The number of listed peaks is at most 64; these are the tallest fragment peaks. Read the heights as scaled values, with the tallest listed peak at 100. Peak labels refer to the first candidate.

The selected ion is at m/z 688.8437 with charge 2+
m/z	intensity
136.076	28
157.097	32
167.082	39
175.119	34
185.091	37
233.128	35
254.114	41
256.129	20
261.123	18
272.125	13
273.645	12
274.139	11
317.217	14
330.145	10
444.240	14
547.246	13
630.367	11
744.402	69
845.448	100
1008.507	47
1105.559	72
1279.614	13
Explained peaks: 175.119 [y1 +R]; 630.367 [y6]; 744.402 [y8 +GG]; 845.448 [y9 +T]; 1008.507 [y10 +Y]; 1105.559 [y11 +P]; 1279.614 [y13 +SS]; 185.091 [b2 +PS]; 272.125 [b3 +S]; 330.145 [y3-NH3]; 167.082 [b2-H2O]; 254.114 [b3-H2O]; 157.097 [a2]; 233.128 [int PY-CO]; 261.123 [int PY]; 547.246 [int PYTGGA]; 136.076 [imm. Y]
Leading candidate: PSSPYTGGAVLGDR [99%]
PTMs: none | Elemental formula: C59H93N17O21 | Error: -0.3 ppm | Share of listed intensity explained: 90% | Bond coverage: 8 of 13 | From protein: Methylmalonyl Co-A mutase-associated GTPase MeaB (meaB, A0A558G8S4) | Protein positions: 87-100 | Observed mass: 1375.673 Da | Cleavage: one end was not made by the enzyme

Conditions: The sample originates from Haloferax volcanii. The sample: material: cytoplasmic extract, nickel affinity eluate; extract: His6-tag co-affinity isolation, tryptic digest. Enzyme used for proteolysis: trypsin. The mass spectrometer used was LTQ Orbitrap Velos, with HCD as the fragmentation method.